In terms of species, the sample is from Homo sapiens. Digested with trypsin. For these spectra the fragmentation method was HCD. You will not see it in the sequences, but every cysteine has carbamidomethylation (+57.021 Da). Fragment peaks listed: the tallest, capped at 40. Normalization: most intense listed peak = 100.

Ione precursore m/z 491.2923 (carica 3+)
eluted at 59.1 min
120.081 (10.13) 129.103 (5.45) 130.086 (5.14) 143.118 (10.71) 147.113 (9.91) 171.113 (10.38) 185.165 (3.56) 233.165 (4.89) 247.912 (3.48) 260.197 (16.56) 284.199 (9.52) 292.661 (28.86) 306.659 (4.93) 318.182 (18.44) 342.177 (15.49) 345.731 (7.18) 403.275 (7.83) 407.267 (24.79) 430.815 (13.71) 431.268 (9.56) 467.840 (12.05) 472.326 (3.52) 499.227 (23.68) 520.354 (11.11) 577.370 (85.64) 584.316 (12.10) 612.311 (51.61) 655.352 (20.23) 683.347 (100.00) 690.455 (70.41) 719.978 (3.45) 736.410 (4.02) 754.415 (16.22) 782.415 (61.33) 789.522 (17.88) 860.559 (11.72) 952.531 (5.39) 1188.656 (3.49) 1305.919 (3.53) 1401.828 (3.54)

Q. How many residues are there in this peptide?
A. It contains 13 residues.

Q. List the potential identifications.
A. {"(+42.01)-QRDGIAVIGIFLK": 0.99}

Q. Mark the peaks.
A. 147.113 [y1+]; 260.197 [y2+]; 407.267 [y3+]; 520.354 [y4+]; 577.370 [y5+]; 690.455 [y6+]; 345.731 [y6++]; 789.522 [y7+]; 860.559 [y8+]; 499.227 [b4+]; 612.311 [b5+]; 306.659 [b5++]; 683.347 [b6+]; 342.177 [b6++]; 782.415 [b7+]; 129.103 [y1-H2O+]; 130.086 [y1-NH3+]; 584.316 [a5+]; 655.352 [a6+]; 143.118 [internal GI-CO]; 171.113 [internal GI]; 284.199 [internal IAV]; 318.182 [internal GIF]; 431.268 [internal IGIF]; 120.081 [immonium F]

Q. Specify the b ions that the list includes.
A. b4, b5, b6 and b7.

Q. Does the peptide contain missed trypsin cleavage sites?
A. 1; cleavage was missed after R2.

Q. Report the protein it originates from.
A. Carbonic anhydrase 3 (CA3, P07451), residues 136 to 148.

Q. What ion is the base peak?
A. That's b6+ at m/z 683.347, in other words the first 6 residues (QRDGIA), charge 1+.